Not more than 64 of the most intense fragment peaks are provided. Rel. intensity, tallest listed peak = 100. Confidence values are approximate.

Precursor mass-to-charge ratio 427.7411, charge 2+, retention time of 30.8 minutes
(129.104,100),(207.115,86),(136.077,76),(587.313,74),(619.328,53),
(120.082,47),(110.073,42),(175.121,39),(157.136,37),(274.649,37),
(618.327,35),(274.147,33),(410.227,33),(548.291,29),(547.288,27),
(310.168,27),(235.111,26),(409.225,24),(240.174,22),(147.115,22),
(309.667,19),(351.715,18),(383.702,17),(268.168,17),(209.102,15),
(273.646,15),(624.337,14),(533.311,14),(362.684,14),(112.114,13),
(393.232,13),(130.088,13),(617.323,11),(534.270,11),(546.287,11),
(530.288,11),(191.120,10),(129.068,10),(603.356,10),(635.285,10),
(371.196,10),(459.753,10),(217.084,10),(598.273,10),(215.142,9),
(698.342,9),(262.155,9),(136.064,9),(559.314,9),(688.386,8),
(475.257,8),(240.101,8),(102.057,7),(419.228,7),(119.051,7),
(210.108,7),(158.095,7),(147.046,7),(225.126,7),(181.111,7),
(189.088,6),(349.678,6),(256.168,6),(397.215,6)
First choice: (+26.02)-LQGHAFR [good]
Modified residues: an acetaldehyde adduct on the N-terminus
Mass error: +13.8 ppm
Intensity explained: 23%
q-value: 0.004
Observed mass: 853.468 Da
Explained peaks:
m/z 110.073: imm(H)
m/z 112.114: a1
m/z 120.082: imm(F)
m/z 158.095: y1-NH3
m/z 175.121: y1
m/z 240.174: a2
m/z 268.168: b2
m/z 349.678: y6-NH3++
m/z 393.232: y3
m/z 419.228: prec-NH3++
m/z 530.288: y4
m/z 587.313: y5
m/z 698.342: y6-NH3

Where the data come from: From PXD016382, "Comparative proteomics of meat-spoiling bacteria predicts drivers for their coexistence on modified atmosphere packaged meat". Conditions of this sample: material: bacterial cells; medium: meat simulation medium; time: exponential growth phase. Proteins were proteolysed with trypsin. Fragmentation: HCD; instrument: Q Exactive HF-X.